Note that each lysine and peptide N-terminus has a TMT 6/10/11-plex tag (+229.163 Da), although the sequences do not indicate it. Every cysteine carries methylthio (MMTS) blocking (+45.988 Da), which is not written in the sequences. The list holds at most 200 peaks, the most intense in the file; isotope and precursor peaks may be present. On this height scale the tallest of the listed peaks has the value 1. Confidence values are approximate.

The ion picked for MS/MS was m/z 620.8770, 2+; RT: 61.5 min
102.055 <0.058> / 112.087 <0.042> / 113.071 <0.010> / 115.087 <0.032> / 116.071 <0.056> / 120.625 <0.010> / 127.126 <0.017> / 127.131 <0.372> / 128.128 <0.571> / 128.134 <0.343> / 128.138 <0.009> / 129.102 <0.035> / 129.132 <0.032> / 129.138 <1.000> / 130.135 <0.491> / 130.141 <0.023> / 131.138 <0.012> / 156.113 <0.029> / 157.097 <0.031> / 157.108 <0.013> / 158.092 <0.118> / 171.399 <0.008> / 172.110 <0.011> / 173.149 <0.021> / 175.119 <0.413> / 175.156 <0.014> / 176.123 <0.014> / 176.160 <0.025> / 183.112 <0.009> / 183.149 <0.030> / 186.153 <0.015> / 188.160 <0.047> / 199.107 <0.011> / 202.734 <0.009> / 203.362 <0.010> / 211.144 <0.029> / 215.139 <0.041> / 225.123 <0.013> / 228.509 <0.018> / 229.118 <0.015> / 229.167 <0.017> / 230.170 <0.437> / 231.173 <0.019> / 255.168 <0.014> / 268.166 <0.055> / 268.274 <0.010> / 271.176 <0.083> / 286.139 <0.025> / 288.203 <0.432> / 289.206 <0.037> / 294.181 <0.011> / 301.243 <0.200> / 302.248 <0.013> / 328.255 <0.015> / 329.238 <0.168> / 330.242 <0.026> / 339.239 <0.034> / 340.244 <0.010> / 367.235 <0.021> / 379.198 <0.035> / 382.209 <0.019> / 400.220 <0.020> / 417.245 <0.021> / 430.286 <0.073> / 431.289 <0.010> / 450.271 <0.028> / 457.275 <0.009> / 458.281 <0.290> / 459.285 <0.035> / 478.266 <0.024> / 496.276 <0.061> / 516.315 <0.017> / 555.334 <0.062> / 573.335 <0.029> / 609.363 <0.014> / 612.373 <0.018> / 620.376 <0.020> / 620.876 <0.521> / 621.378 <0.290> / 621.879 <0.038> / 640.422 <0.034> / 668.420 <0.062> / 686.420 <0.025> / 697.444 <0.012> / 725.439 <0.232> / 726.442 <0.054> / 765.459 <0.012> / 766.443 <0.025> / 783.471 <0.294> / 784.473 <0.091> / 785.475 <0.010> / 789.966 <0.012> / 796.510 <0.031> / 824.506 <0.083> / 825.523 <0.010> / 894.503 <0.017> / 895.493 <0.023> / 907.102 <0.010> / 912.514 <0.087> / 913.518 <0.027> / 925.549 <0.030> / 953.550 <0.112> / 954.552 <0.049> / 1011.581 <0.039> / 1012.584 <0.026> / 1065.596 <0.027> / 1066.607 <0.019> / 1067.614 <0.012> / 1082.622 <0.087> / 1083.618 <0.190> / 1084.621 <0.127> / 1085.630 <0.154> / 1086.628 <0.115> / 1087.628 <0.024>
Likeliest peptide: VEPLGVELR [secure]
Modifications: only the fixed ones | Molecular formula: C53[13C]4H98N13[15N]O16 | Theoretical neutral mass: 1239.7390 Da | Bond coverage: 8 of 8 | Stretches of unproven order: none
Assignments: 175.119 is y1, 288.203 is y2, 417.245 is y3, 516.315 is y4, 573.335 is y5, 686.420 is y6, 783.471 is y7, 912.514 is y8, 329.238 is b1, 458.281 is b2, 555.334 is b3, 668.420 is b4, 725.439 is b5, 824.506 is b6, 953.550 is b7, 157.108 is y1-H2O, 158.092 is y1-NH3, 271.176 is y2-NH3, 400.220 is y3-NH3, 765.459 is y7-H2O, 766.443 is y7-NH3, 894.503 is y8-H2O, 895.493 is y8-NH3, 301.243 is a1, 430.286 is a2, 640.422 is a4, 697.444 is a5, 796.510 is a6, 925.549 is a7, 620.876 is precursor^2+, 129.102 is internal-GV-CO, 157.097 is internal-GV, 183.149 is internal-PL-CO, 211.144 is internal-PL, 229.118 is internal-VE, 268.166 is internal-PLG, 286.139 is internal-GVE, 367.235 is internal-PLGV, 496.276 is internal-PLGVE, 609.363 is internal-PLGVEL, 102.055 is imm. E, 112.087 is imm. R-NH3, 230.170 is cleaved tag, 127.126 is tag reporter, 127.131 is tag reporter, 128.128 is tag reporter, 128.134 is tag reporter, 128.138 is tag reporter, 129.132 is tag reporter, 129.138 is tag reporter, 130.135 is tag reporter, 130.141 is tag reporter, 131.138 is tag reporter, 176.123 is y1 13C, 231.173 is cleaved tag 13C, 289.206 is y2 13C, 302.248 is a1 13C, 330.242 is b1 13C, 431.289 is a2 13C, 459.285 is b2 13C, 621.378 is precursor^2+ 13C, 621.879 is precursor^2+ 13C2, 726.442 is b5 13C, 784.473 is y7 13C, 785.475 is y7 13C2, 913.518 is y8 13C, 954.552 is b7 13C

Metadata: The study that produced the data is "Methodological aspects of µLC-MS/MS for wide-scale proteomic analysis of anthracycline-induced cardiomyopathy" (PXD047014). Derived from Oryctolagus cuniculus. The sample: strain: New Zealand White; material: left ventricular myocardium; tmt channels: daunorubicin-treated and saline control, 3 animals each. Protease for the digest: trypsin. The mass spectrometer used was Q Exactive, with HCD as the fragmentation method.